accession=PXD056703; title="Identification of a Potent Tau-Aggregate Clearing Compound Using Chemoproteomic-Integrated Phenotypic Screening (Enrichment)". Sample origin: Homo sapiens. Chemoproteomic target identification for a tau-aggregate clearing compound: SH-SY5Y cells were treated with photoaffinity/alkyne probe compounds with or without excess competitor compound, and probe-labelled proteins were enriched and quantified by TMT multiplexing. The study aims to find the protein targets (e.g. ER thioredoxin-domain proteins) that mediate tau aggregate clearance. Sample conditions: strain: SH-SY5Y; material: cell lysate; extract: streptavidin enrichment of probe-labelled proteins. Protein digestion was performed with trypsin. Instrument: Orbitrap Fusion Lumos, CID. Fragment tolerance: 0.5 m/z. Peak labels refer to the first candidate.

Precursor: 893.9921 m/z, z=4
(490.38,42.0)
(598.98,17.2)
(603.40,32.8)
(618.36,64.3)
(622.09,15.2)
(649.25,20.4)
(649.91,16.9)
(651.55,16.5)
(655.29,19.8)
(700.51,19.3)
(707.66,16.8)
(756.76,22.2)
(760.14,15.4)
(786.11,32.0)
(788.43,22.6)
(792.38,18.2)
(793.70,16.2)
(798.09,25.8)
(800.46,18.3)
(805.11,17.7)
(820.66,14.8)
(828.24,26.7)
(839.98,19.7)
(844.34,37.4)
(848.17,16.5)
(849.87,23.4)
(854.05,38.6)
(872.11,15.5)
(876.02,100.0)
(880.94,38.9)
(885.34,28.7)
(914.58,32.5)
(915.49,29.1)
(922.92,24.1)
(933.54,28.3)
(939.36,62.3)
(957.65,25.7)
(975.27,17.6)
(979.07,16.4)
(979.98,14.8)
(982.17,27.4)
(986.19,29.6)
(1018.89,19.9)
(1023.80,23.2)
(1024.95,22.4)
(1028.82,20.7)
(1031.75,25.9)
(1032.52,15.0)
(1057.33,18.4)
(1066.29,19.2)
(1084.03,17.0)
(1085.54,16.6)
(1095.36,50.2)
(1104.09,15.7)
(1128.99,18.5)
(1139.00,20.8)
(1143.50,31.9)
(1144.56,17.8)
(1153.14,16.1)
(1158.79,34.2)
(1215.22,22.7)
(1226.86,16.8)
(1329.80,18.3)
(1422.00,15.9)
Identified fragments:
ion	m/z
y2	490.38
y3	603.40
y5	788.43
y7	1031.75
y14 2+	933.54
y17 2+	1095.36
y18 2+	1139.00
b5	618.36
b8	914.58
b11 2+	598.98
b15 2+	798.09
b21 2+	1158.79
b22 2+	1215.22
b26 2+	1422.00
Suggested sequence: RFQSVPAQPGQTSPLLQYFGILLDQGQLNK[TMT6plex] - 0.99
Monoisotopic mass: 3571.9354 Da
Precursor error: +1.1 ppm
Share of listed intensity explained: 27%
Source protein: Clathrin heavy chain 1 (CLTC, Q00610)
Location: 400-429
Organism: Homo sapiens